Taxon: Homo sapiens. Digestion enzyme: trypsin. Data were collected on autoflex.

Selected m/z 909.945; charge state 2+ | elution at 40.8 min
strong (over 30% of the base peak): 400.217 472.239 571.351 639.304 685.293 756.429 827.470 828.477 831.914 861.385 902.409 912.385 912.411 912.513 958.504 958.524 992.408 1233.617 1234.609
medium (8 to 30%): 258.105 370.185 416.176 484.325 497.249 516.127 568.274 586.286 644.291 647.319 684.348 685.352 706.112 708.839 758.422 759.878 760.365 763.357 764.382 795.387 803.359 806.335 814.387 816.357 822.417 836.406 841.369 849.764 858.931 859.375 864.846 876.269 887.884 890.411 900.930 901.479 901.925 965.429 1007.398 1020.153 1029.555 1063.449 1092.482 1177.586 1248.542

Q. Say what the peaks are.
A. 484.325 is y4, 571.351 is y5, 756.429 is y7, 827.470 is y8, 958.504 is y9, 1029.555 is y10, 1233.617 is y12, 759.878 is y15++, 795.387 is y16++, 400.217 is b5, 586.286 is b7, 861.385 is b10, 992.408 is b11, 1063.449 is b12, 1248.542 is b14, 568.274 is b7-H2O, 900.930 is parent-H2O++, 828.477 is y8 isotope

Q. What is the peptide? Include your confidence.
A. SAAAVDAGM[Oxidation]AMAGQSPVLR
Match confidence: high
Could also be: n/a